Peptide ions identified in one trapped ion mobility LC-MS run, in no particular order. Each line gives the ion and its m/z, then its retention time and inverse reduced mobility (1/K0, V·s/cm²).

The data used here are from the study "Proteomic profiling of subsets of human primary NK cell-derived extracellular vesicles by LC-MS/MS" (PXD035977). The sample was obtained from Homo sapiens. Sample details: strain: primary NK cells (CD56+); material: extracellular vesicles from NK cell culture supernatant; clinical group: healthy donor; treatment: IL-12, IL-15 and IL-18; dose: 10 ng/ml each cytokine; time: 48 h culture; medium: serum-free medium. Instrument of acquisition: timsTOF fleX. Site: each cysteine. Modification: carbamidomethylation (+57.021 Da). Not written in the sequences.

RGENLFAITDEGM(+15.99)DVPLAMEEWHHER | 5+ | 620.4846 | 36.8 min | 0.874
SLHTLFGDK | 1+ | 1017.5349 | 61.4 min | 1.265
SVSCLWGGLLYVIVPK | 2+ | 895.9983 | 59.7 min | 1.237
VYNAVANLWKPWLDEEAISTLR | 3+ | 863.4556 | 53.8 min | 1.111
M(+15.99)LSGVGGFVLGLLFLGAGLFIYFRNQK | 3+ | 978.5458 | 65.7 min | 1.248
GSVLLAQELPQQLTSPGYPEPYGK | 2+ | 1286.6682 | 44.7 min | 1.276
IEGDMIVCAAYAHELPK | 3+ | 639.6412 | 30.6 min | 0.943
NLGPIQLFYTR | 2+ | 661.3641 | 40.5 min | 0.956
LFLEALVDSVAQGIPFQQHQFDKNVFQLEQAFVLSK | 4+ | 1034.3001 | 64.2 min | 1.183
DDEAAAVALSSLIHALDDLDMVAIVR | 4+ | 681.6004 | 65.5 min | 0.976
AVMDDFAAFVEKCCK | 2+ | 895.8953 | 35.6 min | 1.190
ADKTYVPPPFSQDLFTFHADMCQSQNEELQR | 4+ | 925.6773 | 41.9 min | 1.055
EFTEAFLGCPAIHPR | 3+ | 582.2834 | 30.0 min | 0.877
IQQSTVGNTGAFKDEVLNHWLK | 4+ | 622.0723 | 32.3 min | 0.903
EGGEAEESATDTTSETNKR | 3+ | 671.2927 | 8.0 min | 0.875
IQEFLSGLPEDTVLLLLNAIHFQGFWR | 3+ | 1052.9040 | 65.4 min | 1.243
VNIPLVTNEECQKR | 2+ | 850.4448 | 20.7 min | 1.125
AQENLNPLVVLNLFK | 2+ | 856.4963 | 58.9 min | 1.108
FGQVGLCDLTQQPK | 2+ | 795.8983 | 28.1 min | 1.069
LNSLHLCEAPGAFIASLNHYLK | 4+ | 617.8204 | 46.5 min | 0.938
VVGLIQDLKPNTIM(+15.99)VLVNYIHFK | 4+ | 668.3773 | 54.2 min | 0.956
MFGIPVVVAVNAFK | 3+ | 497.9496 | 54.0 min | 0.856
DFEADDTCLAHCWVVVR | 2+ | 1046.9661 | 36.1 min | 1.267